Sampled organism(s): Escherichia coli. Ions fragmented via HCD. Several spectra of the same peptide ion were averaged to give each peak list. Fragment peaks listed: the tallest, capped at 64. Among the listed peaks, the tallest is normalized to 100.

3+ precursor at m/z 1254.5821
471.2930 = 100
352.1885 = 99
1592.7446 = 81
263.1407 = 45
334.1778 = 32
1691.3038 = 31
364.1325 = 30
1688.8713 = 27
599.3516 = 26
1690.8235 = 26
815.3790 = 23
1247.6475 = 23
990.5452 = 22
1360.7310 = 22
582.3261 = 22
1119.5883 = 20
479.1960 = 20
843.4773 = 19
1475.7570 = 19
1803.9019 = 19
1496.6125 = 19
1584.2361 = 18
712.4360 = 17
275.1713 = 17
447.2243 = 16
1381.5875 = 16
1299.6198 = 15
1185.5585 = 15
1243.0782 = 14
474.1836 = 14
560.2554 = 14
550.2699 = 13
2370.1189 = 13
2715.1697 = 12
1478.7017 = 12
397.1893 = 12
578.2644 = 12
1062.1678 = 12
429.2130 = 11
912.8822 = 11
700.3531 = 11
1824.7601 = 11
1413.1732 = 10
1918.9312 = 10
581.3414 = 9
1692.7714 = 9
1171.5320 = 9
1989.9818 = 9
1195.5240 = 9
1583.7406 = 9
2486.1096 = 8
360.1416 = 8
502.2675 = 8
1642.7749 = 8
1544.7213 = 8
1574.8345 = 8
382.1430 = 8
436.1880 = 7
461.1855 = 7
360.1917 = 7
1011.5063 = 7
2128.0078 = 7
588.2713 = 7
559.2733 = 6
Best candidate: YSMPVPMMNIIN(+0.98)GGEHADN(+0.98)NVDIQEFMIQPVGAK
P(correct): 0.65
Alternative assignments: YSMPVPMMNIIN(+0.98)GGEHADNN(+0.98)VDIQEFMIQPVGAK (confidence 0.30)
Protein: Enolase (eno, P0A6P9)
Annotated peaks (first sequence): y3 = 275.1713 | internal PMM = 360.1416 | b3-H2O = 364.1325 | b3 = 382.1430 | b4-H2O = 461.1855 | y5 = 471.2930 | internal PMMN = 474.1836 | b4 = 479.1960 | a5 = 550.2699 | b5-H2O = 560.2554 | b5 = 578.2644 | y6-NH3 = 582.3261 | y6 = 599.3516 | internal PMMNII = 700.3531 | y7 = 712.4360 | y8 = 843.4773 | y9 = 990.5452 | y10 = 1119.5883 | y22(2+) = 1185.5585 | y23(2+) = 1243.0782 | y11 = 1247.6475 | y24(2+) = 1299.6198 | y12 = 1360.7310 | y26(2+) = 1413.1732 | y13 = 1475.7570 | y27(2+) = 1478.7017 | y14 = 1574.8345 | y29-H2O(2+) = 1583.7406 | y29-NH3(2+) = 1584.2361 | y29(2+) = 1592.7446 | y15 = 1688.8713 | y16 = 1803.9019 | y17 = 1918.9312 | y18 = 1989.9818 | y22 = 2370.1189